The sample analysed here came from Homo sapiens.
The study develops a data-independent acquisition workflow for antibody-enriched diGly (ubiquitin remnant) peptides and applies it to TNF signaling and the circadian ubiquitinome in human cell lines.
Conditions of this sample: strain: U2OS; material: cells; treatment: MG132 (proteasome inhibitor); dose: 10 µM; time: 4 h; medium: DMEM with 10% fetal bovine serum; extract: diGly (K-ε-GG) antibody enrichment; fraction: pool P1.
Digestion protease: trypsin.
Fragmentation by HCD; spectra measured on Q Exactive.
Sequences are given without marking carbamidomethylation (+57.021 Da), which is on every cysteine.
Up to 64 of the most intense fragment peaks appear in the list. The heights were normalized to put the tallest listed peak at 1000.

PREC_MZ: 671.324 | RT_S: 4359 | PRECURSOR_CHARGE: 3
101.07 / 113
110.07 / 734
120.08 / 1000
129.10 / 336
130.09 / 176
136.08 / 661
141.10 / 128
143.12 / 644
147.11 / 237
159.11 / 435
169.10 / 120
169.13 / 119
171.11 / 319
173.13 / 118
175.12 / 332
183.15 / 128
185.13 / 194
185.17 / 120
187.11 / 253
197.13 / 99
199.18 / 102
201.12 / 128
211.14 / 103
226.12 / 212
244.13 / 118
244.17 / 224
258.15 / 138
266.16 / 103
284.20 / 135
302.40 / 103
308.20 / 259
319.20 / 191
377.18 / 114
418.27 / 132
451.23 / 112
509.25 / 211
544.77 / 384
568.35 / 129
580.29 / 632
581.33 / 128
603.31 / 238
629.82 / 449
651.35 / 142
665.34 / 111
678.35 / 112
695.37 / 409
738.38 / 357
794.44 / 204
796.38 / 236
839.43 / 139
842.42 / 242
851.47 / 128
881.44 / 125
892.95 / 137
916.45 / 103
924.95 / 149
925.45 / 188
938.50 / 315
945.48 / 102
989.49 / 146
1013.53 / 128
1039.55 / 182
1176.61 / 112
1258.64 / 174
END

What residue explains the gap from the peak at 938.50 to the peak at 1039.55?
The step is 101.05; threonine (T) has residue mass 101.05 and matches it.

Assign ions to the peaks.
{"175.12": "y1 +R", "451.23": "y3 +FE", "226.12": "y3++", "651.35": "y5 +SL", "738.38": "y6 +S", "851.47": "y7 +I", "938.50": "y8 +S", "1039.55": "y9 +T", "1176.61": "y10 +H", "187.11": "b2 +VS", "244.13": "b3 +G", "580.29": "y10-NH3++", "169.10": "b2-H2O", "159.11": "a2", "258.15": "internal SGL", "110.07": "imm(H)", "120.08": "imm(F)"}

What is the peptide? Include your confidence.
#1 VSGLM[Oxidation]M[Oxidation]ANHTSISSLFER (99%)

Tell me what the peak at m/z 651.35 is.
mz=651.35; ion=y5; description=the last 5 residues (SLFER), charge 1+